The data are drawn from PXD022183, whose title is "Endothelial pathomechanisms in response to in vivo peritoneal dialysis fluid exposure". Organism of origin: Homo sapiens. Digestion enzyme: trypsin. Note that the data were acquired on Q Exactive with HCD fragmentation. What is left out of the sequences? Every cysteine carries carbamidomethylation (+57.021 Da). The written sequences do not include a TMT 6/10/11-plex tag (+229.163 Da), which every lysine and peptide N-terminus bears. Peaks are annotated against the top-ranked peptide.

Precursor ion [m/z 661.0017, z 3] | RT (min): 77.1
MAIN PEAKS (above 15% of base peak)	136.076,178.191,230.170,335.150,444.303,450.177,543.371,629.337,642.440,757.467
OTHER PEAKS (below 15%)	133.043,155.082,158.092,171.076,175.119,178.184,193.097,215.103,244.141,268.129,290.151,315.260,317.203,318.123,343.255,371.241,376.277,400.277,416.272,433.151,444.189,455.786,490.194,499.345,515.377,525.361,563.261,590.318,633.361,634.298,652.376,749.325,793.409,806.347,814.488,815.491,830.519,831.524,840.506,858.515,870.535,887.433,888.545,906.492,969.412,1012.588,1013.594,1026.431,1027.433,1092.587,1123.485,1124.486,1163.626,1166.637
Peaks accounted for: y1 (175.119); y2 (335.150); y3 (450.177); y4 (563.261); y5 (634.298); y6 (749.325); y7 (806.347); y8 (969.412); y9 (1026.431); y10 (1123.485); b1 (343.255); b2 (444.303); b3 (543.371); b4 (642.440); b5 (757.467); b6 (858.515); b8 (1012.588); y1-17 (158.092); y2-17 (318.123); y3-17 (433.151); b3-18 (525.361); b6-18 (840.506); a1 (315.260); a3 (515.377); a6 (830.519); internal PG (155.082); internal VD (215.103); internal PGYGD (490.194); C(cam) immonium (133.043); Y immonium (136.076); intact tag (230.170); b8 isotope (1013.594); y9 isotope (1027.433)
Top candidate: LTVVDTPGYGDAIN(deam)CR - 99%
PTMs: deamidation on N14 | Calculated mass: 1979.9825 Da | Error: +0.4 ppm | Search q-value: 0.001 | Protein: Septin-2 (SEPTIN2, Q15019) | Location: 97-112 | Neutral mass: 1979.983 Da